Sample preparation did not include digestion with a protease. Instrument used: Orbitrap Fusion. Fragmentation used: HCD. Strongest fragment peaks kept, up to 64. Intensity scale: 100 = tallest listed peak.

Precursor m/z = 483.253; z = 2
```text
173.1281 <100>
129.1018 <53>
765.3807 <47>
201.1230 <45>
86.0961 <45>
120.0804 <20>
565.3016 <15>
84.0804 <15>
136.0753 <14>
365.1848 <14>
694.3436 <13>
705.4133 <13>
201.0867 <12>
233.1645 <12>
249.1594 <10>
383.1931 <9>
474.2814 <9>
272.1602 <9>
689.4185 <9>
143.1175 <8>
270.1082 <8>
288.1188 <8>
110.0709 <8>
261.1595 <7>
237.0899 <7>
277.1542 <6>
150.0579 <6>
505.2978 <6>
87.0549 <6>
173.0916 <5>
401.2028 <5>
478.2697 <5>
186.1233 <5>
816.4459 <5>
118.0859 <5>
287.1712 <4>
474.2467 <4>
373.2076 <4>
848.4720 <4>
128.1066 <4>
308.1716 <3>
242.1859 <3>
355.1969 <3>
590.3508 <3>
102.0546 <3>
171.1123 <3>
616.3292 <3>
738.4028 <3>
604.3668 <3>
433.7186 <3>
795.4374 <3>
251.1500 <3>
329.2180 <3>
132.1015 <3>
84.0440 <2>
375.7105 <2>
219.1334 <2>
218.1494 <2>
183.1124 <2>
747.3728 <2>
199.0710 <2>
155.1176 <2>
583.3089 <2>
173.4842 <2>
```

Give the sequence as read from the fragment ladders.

For the precursor at m/z 483.253 in charge state 2+, the neutral mass is 964.491 Da.

Here is the y series, read from the C-terminus and starting from water plus a proton (19.018):
y1 150.0579: +131.0401 = M
y2 237.0899: +87.0320 = S
y3 365.1848: +128.0949 = K
y4 478.2697: +113.0849 = L/I
y5 565.3016: +87.0319 = S
y6 694.3436: +129.0420 = E
y7 765.3807: +71.0371 = A
Beyond the last y ion, up to the whole peptide (MH+): 200.12 = a gap that may be L/I + S, or T + V (this step gives no order)

Reading from the N-terminal end, the b series starts at a proton (1.007):
b2 201.1230: +200.1157 = a gap that may be L/I + S, or T + V (this step gives no order)
b3 272.1602: +71.0372 = A
b4 401.2028: +129.0426 = E
b ion 816.4459: +415.2431 = a gap that this step does not resolve
From the end of the b ladder to the whole peptide (MH+, less water): 131.04 = M

The steps fix (200.1157 Da)AESLKSM, where a mass stands for residues that they leave open. Any L could be I.

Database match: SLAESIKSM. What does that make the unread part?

SL accounts for the 200.1157 gap (calc. 200.116).
Calculated mass 964.490 Da; observed 964.491 Da.

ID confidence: confident
Assigned peaks: a2 = 173.13; y7 = 765.38; b2 = 201.12; immonium L/I = 86.10; y5 = 565.30; immonium K-NH3 = 84.08; y3 = 365.18; y6 = 694.34; int(AE) = 201.09; y7²⁺ = 383.19; b3 = 272.16; int(AES-H2O) = 270.11; int(AES) = 288.12; y2 = 237.09; y1 = 150.06; int(AE-CO) = 173.09; b4 = 401.20; y4 = 478.27; b8 = 816.45; parent-H2O²⁺ = 474.25; a4 = 373.21; int(IK) = 242.19; immonium E = 102.05; int(SIK) = 329.22; immonium E-H2O = 84.04; b2-H2O = 183.11; y7-H2O = 747.37; b6-H2O = 583.31